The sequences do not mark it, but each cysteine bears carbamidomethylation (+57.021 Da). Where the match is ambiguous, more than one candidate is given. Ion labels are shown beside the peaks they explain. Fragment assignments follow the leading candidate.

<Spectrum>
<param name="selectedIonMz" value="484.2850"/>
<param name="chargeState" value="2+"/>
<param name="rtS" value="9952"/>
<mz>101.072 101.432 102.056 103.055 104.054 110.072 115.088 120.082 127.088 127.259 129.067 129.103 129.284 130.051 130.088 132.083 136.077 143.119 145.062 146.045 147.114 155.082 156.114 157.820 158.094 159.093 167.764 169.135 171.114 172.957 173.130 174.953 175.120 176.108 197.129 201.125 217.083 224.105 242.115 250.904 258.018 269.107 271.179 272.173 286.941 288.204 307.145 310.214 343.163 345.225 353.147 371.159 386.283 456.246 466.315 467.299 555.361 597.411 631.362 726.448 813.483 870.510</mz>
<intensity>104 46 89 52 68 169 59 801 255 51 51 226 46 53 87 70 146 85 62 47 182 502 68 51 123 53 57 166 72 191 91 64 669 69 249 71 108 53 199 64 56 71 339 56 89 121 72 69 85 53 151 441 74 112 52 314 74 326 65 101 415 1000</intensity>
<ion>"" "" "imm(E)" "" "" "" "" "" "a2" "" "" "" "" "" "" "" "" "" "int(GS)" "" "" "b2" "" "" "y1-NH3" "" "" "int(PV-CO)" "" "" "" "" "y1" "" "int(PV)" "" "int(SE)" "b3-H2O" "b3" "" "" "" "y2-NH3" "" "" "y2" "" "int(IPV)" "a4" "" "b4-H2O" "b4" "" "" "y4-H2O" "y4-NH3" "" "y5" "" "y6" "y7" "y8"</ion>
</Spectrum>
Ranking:
  PGSEIPVLR (prob. 0.99)
Chemical formula: C43H74N12O13
Calculated mass: 966.5498 Da
Mass error: +5.8 ppm
Explained intensity: 60%
Bond coverage: 6 of 8
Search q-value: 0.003
Source protein: Pyruvate dehydrogenase E1 component subunit alpha (PDA1, Q5A0Z9)
Organism: Candida albicans
Precursor neutral mass: 966.555 Da
Order not fixed by the main ion series: I5-V7

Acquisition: Organism: Candida albicans. The sample: material: isolated mitochondria; extract: FASP trypsin digest. Proteolysis: trypsin. How were the spectra acquired? On LTQ Orbitrap Elite, using HCD.